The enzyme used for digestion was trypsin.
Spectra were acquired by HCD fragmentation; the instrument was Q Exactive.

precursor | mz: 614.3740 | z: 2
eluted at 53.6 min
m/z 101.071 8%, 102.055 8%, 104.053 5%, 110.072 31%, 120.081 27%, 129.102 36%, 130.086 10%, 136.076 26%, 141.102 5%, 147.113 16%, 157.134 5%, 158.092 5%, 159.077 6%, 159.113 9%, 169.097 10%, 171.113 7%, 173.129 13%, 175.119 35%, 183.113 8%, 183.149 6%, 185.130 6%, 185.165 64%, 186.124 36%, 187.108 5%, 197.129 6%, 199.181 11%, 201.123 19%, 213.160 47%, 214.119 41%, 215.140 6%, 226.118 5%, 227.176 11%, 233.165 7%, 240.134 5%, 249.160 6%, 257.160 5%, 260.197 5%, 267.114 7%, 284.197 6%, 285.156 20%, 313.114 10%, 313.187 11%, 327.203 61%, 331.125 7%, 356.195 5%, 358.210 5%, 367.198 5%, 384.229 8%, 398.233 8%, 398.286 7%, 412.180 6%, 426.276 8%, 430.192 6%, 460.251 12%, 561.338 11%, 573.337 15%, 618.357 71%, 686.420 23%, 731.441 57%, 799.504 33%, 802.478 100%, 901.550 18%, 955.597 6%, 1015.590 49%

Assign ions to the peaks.
y1 +R = 175.119, y5 = 561.338, y6 +G = 618.357, y7 +I = 731.441, y8 +A = 802.478, y9 +V = 901.550, y10 +N = 1015.590, b2 +IV = 213.160, b3 +N = 327.203, y1-NH3 = 158.092, y2-NH3 = 257.160, y3-NH3 = 358.210, a2 = 185.165, int(AI-CO) = 157.134, int(SV-CO) = 159.113, int(SV-H2O) = 169.097, int(VA) = 171.113, int(VT-CO) = 173.129, int(VT-H2O) = 183.113, int(AI) = 185.130, int(VN-CO) = 186.124, int(SV) = 187.108, int(VT) = 201.123, int(VN) = 214.119, int(VAI) = 284.197, int(NVA) = 285.156, int(VNV) = 313.187

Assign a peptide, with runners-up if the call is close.
1. IVNVAIGSVTVR (prob. 0.99)

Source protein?
Kinesin heavy chain 73, isoform E (Khc-73, A0A0B4KFR5), residues 1037 to 1048 (not unique: other genes encoding it, 1).

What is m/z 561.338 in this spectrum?
The signal at m/z 561.338 is annotated y5: the last 5 residues (SVTVR), charge 1+.